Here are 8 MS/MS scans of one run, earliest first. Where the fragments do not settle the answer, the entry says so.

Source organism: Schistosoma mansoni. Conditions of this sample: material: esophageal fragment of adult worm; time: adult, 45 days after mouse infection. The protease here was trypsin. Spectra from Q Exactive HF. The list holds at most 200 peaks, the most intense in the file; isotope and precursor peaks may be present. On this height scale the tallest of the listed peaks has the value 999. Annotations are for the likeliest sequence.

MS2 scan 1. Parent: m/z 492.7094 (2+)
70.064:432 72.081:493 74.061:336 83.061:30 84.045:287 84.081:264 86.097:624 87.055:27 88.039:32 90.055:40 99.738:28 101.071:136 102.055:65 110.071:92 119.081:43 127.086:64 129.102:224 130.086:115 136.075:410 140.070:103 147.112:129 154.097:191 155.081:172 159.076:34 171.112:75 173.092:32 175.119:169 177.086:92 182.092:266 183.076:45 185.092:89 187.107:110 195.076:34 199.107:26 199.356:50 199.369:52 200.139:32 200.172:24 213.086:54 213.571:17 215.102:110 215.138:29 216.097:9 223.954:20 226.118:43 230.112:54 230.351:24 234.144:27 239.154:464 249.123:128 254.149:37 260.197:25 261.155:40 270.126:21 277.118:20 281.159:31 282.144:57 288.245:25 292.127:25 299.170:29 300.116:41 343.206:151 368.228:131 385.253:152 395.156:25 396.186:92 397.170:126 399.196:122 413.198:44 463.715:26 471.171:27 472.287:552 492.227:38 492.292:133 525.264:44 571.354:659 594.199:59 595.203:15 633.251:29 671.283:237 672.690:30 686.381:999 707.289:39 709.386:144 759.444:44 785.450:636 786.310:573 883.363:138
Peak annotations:
* 90.055 = y1 +A
* 177.086 = y2 +S
* 671.283 = y6
* 786.310 = y7 +D
* 883.363 = y8 +P
* 199.107 = b2 +TP
* 594.199 = b5 +DE(na)E
* 707.289 = b6 +I
* 159.076 = y2-H2O
* 74.061 = a1
* 171.112 = a2
* 70.064 = imm. P
* 84.045 = imm. E-H2O
* 86.097 = imm. L/I
* 88.039 = imm. D
* 102.055 = imm. E
* 595.203 = b5 iso1
Rank 1: TPDEEITSA and a sodium ion in place of a proton (+21.982 Da), position not fixed by the fragments
Posterior probability: 75%
Close rivals: n/a

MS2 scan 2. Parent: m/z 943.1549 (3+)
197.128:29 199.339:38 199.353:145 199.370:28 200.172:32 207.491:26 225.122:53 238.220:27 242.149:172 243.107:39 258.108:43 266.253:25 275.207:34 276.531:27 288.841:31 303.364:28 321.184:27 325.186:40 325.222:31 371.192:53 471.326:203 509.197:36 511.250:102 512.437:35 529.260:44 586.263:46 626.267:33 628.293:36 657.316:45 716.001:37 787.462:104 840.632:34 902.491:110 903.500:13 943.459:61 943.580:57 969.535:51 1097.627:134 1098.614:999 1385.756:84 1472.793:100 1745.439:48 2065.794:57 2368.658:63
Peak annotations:
* 275.207 = y2 +KK
* 471.326 = y4 +PV
* 787.462 = y7 +STQ
* 902.491 = y8 +N(deam)
* 1098.614 = y10 +PV
* 1385.756 = y13 +STV
* 1472.793 = y14 +S
* 242.149 = b2 +IQ
* 371.192 = b3 +E
* 657.316 = b6 +NAT
* 225.122 = b2-NH3
* 197.128 = internal PV
* 243.107 = internal QN
* 258.108 = internal QE
* 325.186 = internal PVQ
* 325.222 = internal PVK
* 586.263 = internal PVQNM(ox)
* 628.293 = internal PVN(deam)STQ
* 903.500 = y8 iso1
Rank 1: IQENATPVQNM(ox)LSSTVPVN(deam)STQPVKK
Posterior probability: 60%
Close rivals: IQENATP(ox)VQNMLSSTVPVN(deam)STQPVKK - 25%
The fragments leave the site open.
Source protein: Putative rab15, 13, 10, 1, 35, 5, and (A0A3Q0KV72)

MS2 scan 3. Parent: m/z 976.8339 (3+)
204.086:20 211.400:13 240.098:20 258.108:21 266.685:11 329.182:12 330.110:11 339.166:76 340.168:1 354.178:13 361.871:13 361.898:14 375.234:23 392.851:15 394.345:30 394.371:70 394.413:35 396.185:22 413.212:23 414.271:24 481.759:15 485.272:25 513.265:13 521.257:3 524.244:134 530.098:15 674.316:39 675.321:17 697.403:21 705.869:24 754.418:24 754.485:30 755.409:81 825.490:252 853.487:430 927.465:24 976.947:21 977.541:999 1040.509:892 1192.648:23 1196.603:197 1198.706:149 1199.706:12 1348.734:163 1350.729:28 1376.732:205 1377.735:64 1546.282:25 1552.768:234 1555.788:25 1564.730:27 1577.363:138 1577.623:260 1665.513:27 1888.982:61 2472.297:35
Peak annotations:
* 674.316 = y6
* 927.465 = y9 +GPV
* 1040.509 = y10 +P(ox)
* 1196.603 = y12 +GV
* 1552.768 = y16
* 697.403 = b7
* 754.418 = b8 +G
* 853.487 = b9 +V
* 1376.732 = b15
* 1888.982 = b21
* 825.490 = a9
* 1348.734 = a15
* 240.098 = internal P(ox)GS-H2O
* 258.108 = internal P(ox)GS
* 339.166 = internal P(ox)GPA
* 354.178 = internal PAGQ
* 396.185 = internal P(ox)GPAG
* 413.212 = internal VGQQ
* 513.265 = internal P(ox)GSVGV
* 524.244 = internal P(ox)GPAGQ
* 340.168 = internal P(ox)GPA iso1
* 675.321 = y6 iso1
* 1377.735 = b15 iso1
Rank 1: RGLP(ox)GTVGVP(ox)GPAGQP(ox)GSVGVP(ox)GPVGQQGER
Posterior probability: 35%
Close rivals: n/a

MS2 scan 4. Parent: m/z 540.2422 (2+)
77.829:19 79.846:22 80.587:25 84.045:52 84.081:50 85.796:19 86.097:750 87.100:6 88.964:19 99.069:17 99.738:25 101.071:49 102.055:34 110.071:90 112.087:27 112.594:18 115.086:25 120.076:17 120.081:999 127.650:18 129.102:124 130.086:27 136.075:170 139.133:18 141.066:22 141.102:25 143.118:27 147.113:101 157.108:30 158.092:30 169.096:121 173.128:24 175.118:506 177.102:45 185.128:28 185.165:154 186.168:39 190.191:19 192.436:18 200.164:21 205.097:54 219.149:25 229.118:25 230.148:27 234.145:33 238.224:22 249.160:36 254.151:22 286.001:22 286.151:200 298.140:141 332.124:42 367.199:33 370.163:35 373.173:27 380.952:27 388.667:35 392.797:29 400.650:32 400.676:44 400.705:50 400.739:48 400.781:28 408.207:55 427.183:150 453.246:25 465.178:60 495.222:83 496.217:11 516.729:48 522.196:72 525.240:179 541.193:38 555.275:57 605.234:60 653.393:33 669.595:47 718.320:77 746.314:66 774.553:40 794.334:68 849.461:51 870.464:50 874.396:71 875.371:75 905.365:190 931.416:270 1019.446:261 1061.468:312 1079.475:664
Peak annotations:
* 147.113 = y1 +K
* 234.145 = y2 +S
* 408.207 = y4 +SS
* 555.275 = y5 +F
* 874.396 = y8 +GDF
* 931.416 = y9 +G
* 205.097 = b2 +FG
* 129.102 = y1-H2O
* 130.086 = y1-NH3
* 400.676 = y7-NH3^2+
* 177.102 = a2
* 84.081 = imm. K-NH3
* 120.081 = imm. F
Rank 1: FGGDFFSSSK isolated at M+1
Posterior probability: 70%
Close rivals: n/a

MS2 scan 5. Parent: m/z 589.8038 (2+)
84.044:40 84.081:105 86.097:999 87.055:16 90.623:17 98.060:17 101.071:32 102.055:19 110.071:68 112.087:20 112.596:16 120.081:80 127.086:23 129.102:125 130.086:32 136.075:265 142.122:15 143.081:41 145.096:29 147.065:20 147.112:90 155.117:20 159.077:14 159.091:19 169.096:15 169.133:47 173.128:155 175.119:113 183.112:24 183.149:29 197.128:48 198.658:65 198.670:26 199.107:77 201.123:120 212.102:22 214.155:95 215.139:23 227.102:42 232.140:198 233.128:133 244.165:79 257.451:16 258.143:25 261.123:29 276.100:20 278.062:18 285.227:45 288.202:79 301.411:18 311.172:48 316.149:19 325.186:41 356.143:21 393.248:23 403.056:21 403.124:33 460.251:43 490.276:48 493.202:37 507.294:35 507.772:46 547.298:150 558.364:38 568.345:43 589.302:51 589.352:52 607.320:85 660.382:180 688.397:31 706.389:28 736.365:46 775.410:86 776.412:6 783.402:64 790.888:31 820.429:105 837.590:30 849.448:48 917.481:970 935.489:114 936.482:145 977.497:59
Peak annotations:
* 175.119 = y1 +R
* 232.140 = y2 +G
* 460.251 = y4 +ID
* 607.320 = y5 +F
* 706.389 = y6 +V
* 820.429 = y7 +N
* 917.481 = y8 +P
* 507.772 = y9^2+ +P
* 261.123 = b2 +YP
* 233.128 = a2
* 589.302 = p^2+
* 212.102 = internal PN
* 311.172 = internal PNV
* 86.097 = imm. L/I
* 87.055 = imm. N
* 112.087 = imm. R-NH3
* 120.081 = imm. F
* 136.075 = imm. Y
Rank 1: YPPNVFIDGR isolated at M+1
Posterior probability: 99%
Close rivals: n/a
Mods: none; Monoisotopic mass: 1176.5928 Da; Cleavages seen: 8 of 9; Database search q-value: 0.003

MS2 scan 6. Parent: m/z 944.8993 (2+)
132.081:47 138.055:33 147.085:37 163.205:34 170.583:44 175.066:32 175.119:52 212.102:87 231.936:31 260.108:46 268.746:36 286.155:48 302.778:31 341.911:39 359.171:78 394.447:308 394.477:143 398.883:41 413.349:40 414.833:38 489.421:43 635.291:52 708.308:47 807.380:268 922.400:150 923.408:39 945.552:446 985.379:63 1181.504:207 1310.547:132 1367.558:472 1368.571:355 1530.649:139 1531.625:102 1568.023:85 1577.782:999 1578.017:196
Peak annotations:
* 175.119 = y1 +R
* 807.380 = y7
* 922.400 = y8 +D
* 1181.504 = y10 +C(cam)V
* 1310.547 = y11 +E
* 1367.558 = y12 +G
* 1530.649 = y13 +Y
* 212.102 = b2 +(cam)-GP
* 359.171 = b3 +F
* 708.308 = b6 +YGE
* 923.408 = y8 iso1
* 1368.571 = y12 iso1
Rank 1: (cam)-GPFYGEC(cam)VDC(cam)LTSGNR
Posterior probability: 70%
Close rivals: n/a

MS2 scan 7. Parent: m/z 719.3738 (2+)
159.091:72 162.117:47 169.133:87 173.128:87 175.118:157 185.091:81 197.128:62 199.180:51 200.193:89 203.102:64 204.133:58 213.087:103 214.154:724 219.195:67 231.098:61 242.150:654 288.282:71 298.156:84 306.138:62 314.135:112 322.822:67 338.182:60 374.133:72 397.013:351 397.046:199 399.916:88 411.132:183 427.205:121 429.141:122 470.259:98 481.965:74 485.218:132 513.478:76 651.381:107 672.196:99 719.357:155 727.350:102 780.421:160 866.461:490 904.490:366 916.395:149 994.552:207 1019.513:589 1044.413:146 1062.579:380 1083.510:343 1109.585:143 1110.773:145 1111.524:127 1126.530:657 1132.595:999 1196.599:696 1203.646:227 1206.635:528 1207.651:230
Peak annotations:
* 175.118 = y1 +R
* 338.182 = y2 +Y
* 485.218 = y3 +M(ox)
* 1083.510 = y8
* 1196.599 = y9 +L
* 242.150 = b2 +(cam)-IA
* 470.259 = b4 +LD
* 727.350 = b6 +QE
* 904.490 = y7-CH4SO
* 1019.513 = y8-CH4SO
* 1132.595 = y9-CH4SO
* 214.154 = a2
Rank 1: (cam)-IALDQEILM(ox)YR
Posterior probability: 60%
Close rivals: n/a

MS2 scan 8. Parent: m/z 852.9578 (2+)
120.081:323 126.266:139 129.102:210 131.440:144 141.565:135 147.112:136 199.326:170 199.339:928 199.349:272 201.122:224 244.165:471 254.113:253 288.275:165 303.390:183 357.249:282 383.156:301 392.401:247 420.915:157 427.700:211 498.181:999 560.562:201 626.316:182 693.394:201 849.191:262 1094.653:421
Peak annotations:
* 147.112 = y1 +K
* 244.165 = y2 +P
* 357.249 = y3 +L
* 1094.653 = y11
* 254.113 = b3 +VN(-nh3)G
* 383.156 = b4 +E
* 498.181 = b5 +D
* 129.102 = y1-H2O
Rank 1: VN(-nh3)GEDIGVNSPIGILPK
Posterior probability: 40%
Close rivals: n/a